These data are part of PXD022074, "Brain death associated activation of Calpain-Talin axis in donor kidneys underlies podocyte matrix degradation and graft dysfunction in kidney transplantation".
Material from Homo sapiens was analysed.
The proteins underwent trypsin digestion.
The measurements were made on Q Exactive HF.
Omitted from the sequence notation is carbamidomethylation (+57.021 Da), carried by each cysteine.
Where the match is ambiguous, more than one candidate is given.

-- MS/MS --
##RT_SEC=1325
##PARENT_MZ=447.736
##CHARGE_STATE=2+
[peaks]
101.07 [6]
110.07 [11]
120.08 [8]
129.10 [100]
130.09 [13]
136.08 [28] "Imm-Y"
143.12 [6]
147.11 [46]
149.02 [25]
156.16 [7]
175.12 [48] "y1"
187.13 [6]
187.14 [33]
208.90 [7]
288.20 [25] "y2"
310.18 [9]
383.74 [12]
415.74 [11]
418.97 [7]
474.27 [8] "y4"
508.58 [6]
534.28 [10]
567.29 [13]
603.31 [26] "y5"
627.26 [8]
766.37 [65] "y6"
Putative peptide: KYEGEIR
Assignment confidence: very strong
Alternative assignments: -
Modified residues: none
Formula: C39H63N11O13
Backbone bonds with an ion: 5 of 6
Source protein: Cingulin-like protein 1 (CGNL1, Q0VF96)
Location: 868-874
Precursor neutral mass: 893.457 Da